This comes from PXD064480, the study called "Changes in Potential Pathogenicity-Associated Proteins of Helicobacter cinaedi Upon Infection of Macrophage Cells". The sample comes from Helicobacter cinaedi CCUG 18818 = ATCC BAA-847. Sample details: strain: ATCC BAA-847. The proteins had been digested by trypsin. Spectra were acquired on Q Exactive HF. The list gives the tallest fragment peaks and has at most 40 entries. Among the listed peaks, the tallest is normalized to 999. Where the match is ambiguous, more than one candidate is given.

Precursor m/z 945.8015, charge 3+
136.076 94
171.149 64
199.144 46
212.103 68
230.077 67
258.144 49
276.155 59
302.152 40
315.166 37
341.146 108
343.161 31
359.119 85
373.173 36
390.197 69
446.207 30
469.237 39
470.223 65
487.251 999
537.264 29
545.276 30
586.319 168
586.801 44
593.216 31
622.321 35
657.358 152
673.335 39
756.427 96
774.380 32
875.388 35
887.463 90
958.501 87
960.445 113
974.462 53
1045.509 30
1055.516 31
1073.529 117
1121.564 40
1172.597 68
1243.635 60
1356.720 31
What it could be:
1) VVSGAMQTGEIVAINDEYAMVAVPNEK [99%]
Mods: none
Elemental formula: C122H199N31O42S2
Intensity explained: 92%
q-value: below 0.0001
Stretches of unproven order: S3-M6, G9-E10, N15-E17, E26-K27
Peak identities:
| m/z | ion |
|---|---|
| 487.251 | y4+ |
| 586.319 | y5+ |
| 657.358 | y6+ |
| 1073.529 | b11+ |
| 960.445 | b10+ |
| 341.146 | int. PNE |
| 756.427 | y7+ |
| 136.076 | imm Y |
| 887.463 | y8+ |
| 958.501 | y9+ |
| 359.119 | int. NDE |
| 390.197 | y3+ |
| 1172.597 | b12+ |
| 212.103 | int. PN |
| 230.077 | int. ND |
| 470.223 | y4-NH3+ |
| 171.149 | a2+ |
| 1243.635 | b13+ |
| 276.155 | y2+ |
| 258.144 | y2-H2O+ |
| 199.144 | b2+ |
| 1121.564 | y10+ |
| 302.152 | int. AMV |
| 673.335 | b7+ |
| 469.237 | y4-H2O+ |
| 315.166 | int. VSGA |
| 373.173 | y3-NH3+ |
| 774.380 | b8+ |
| 1356.720 | b14+ |
| 343.161 | int. IND |
| 1055.516 | b11-H2O+ |
| 545.276 | b6+ |